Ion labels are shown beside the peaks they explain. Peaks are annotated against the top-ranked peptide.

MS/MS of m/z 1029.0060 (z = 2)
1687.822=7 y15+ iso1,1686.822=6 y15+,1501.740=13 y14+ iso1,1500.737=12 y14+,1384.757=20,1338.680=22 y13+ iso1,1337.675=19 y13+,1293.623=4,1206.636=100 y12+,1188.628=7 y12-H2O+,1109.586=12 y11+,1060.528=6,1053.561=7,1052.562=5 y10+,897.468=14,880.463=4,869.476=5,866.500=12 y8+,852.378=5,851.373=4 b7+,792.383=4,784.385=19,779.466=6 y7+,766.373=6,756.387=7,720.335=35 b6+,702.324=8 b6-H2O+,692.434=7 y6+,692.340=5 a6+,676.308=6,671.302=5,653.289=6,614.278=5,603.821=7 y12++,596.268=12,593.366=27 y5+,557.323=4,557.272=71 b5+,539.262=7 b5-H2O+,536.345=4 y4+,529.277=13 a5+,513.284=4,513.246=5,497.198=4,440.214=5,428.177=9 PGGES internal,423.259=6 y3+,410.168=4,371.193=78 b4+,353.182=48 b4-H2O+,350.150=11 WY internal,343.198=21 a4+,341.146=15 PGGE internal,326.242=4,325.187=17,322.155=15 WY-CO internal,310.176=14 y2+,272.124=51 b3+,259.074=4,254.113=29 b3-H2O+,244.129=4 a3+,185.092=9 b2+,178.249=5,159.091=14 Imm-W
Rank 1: [+26.0157]-TGSVWYMPGGESSVGLLYK (prob. 90%)
Precursor error: -0.1 ppm; Share of listed intensity explained: 79%; Backbone bonds with an ion: 15 of 18; Precursor neutral mass: 2055.997 Da; Order taken from the database: T1-G2, G10-E11, Y18-K19

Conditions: Sample: Prevotella intermedia ATCC 25611 = DSM 20706. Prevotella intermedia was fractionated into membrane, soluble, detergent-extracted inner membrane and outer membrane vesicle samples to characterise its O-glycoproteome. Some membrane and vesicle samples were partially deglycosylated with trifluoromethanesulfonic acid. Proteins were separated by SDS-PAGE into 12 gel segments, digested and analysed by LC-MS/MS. Sample conditions: strain: ATCC 25611. Peptides were generated by digestion with trypsin. The instrument was Orbitrap Fusion Lumos.